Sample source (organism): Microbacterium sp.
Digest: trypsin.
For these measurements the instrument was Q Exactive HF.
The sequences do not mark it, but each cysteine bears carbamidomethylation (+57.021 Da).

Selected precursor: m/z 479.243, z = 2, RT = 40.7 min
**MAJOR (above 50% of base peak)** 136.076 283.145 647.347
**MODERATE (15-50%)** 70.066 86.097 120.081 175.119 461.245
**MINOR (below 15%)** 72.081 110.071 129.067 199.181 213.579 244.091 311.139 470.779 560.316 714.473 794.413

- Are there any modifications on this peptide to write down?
  No, none.

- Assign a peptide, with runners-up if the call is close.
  {"YFSVTNAR": "99%"}

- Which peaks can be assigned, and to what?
  72.081 [imm. V], 120.081 [imm. F], 136.076 [imm. Y], 175.119 [y1], 283.145 [a2], 311.139 [b2], 461.245 [y4], 560.316 [y5], 647.347 [y6], 794.413 [y7]

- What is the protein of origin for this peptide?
  Type I restriction enzyme HsdR N-terminal domain-containing protein (PWF71_01115, A0AAJ5VBS8, Microbacterium maritypicum), residues 100 to 107.

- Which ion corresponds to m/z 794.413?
  Ion y7 is the peak at m/z 794.413: the last 7 residues (FSVTNAR), charge 1+.

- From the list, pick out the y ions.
  y1, y4, y5, y6 and y7.